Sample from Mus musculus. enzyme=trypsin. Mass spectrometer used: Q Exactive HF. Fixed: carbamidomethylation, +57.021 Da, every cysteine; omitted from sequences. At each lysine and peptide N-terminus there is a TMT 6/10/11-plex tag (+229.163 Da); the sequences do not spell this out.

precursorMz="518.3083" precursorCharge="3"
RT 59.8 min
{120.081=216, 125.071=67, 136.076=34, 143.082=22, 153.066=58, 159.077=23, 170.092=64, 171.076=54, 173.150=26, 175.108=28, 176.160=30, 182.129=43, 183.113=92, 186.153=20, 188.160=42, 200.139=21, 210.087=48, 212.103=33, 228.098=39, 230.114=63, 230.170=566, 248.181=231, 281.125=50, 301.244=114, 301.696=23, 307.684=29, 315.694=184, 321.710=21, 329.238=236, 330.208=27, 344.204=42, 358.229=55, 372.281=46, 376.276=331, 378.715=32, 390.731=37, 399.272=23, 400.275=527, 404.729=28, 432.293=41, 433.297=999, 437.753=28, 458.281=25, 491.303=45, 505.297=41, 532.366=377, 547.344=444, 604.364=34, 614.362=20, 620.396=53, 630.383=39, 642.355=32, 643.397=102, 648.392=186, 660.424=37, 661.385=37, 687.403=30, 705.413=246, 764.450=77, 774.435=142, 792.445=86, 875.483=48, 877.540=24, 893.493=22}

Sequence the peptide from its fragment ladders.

A precursor at m/z 518.3083 with charge 3+ means a neutral mass of 1551.903 Da.

We read the y series from the C-terminus, starting from water plus a proton (19.018):
y1 376.276: +357.258 = K(+229.16)
y2 433.297: +57.021 = G
y3 532.366: +99.069 = V
y4 660.424: +128.058 = Q
Last y -> MH+ (whole peptide): 892.49 = a gap (residues unknown)

Series: b; read from: N-terminus; start: a proton (1.007):
b1 329.238: +328.231 = V with the terminal +229.16
b2 400.275: +71.037 = A
b3 547.344: +147.069 = F
b4 648.392: +101.048 = T
b5 705.413: +57.021 = G
b6 792.445: +87.032 = S
b7 893.493: +101.048 = T

The peptide that matches is VAFTGSTQVGK, with a calculated mass of 1551.903 Da.

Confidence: 99%
Assigned peaks: 120.081 (Imm-F), 159.077 (internal TG), 212.103 (internal TQ-H2O), 230.114 (internal TQ), 230.170 (tag ion), 301.244 (a1), 329.238 (b1), 372.281 (a2), 376.276 (y1), 400.275 (b2), 433.297 (y2), 532.366 (y3), 547.344 (b3), 620.396 (a4), 630.383 (b4-H2O), 643.397 (y4-NH3), 648.392 (b4), 660.424 (y4), 687.403 (b5-H2O), 705.413 (b5), 764.450 (a6), 774.435 (b6-H2O), 792.445 (b6), 875.483 (b7-H2O), 893.493 (b7)